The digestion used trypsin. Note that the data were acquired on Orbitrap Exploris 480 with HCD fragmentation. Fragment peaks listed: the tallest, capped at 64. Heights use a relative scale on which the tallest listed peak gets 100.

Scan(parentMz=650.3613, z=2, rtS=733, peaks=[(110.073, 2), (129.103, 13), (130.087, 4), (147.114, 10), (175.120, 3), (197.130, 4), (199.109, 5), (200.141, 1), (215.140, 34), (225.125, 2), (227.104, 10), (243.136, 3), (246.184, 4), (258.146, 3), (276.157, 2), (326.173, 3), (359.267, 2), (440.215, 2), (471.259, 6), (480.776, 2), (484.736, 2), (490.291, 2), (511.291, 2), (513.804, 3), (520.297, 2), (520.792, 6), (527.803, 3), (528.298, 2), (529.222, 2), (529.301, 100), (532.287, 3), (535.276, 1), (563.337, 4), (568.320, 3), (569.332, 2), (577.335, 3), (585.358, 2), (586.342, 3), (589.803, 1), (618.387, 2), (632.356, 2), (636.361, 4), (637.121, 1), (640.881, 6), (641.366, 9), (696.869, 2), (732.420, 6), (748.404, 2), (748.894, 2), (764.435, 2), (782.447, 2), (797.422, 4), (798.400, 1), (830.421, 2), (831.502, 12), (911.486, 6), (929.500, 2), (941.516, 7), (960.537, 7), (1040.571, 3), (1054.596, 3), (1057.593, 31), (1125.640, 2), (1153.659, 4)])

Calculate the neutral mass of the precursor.
In daltons, 1298.708, from (m/z − 1.00728) × 2.

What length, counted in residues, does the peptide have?
It has 11 residues.

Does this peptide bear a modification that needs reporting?
Negative.

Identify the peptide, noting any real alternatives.
1. EIPEVNKTIEK (confidence 90%)

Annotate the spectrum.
{"147.114": "y1", "276.157": "y2", "490.291": "y4", "618.387": "y5", "732.420": "y6", "831.502": "y7", "960.537": "y8", "480.776": "y8++", "1057.593": "y9", "529.301": "y9++", "243.136": "b2", "911.486": "b8", "129.103": "y1-H2O", "130.087": "y1-NH3", "258.146": "y2-H2O", "1040.571": "y9-NH3", "520.297": "y9-H2O++", "520.792": "y9-NH3++", "1153.659": "y10-NH3", "577.335": "y10-NH3++", "225.125": "b2-H2O", "215.140": "a2", "641.366": "parent-H2O++", "199.109": "internal-PE-CO", "227.104": "internal-PE", "326.173": "internal-PEV", "440.215": "internal-PEVN", "471.259": "internal-EVNK"}

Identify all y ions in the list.
y1, y2, y4, y5, y6, y7, y8 and y9.

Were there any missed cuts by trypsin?
1 found, after K7.

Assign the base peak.
Identity of m/z 529.301: y9++ - the last 9 residues (PEVNKTIEK), charge 2+.

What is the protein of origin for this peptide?
Peptide deformylase (def, A0A8S0WHK3), residues 20 to 30.